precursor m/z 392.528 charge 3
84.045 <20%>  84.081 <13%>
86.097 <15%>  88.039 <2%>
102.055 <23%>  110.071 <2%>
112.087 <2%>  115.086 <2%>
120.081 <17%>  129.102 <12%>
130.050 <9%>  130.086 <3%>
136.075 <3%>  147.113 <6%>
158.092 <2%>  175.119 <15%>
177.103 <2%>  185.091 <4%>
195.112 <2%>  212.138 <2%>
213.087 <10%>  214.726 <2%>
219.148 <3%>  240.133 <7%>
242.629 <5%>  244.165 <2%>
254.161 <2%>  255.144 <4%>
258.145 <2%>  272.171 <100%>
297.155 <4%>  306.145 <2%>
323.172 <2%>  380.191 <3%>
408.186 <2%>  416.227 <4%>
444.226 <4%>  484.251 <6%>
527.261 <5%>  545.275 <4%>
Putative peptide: EKGFTEPDPR, probability 90%
Mods: none
Formula: C51H78N14O18
Intensity explained: 76%
Bonds covered: 4 of 9
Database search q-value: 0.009
Explained peaks:
immonium E-H2O: 84.045
immonium K-NH3: 84.081
immonium D: 88.039
a1: 102.055
immonium R-NH3: 112.087
immonium F: 120.081
y1-NH3: 158.092
y1: 175.119
int PD-CO: 185.091
int PD: 213.087
b2-H2O: 240.133
y4++: 242.629
y2-H2O: 254.161
y2-NH3: 255.144
b2: 258.145
y2: 272.171
b3-H2O: 297.155
int GFT: 306.145
b4-H2O: 444.226
y4: 484.251
b5-H2O: 545.275

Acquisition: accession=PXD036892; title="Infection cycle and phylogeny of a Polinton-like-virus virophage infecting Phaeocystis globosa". Viral lysates: SDS lysis, SDS-PAGE and in-gel trypsin digestion, 60 min gradient. Cells: SDS lysis, bead beating and sonication, S-Trap in-solution trypsin digestion, 120 min gradient. Nano-LC-MS/MS on Q Exactive Plus or HF, positive mode, data-dependent HCD. Recorded for this sample: method: Q Exactive HF. Proteins were subjected to digestion with trypsin. Fragmentation was done with HCD.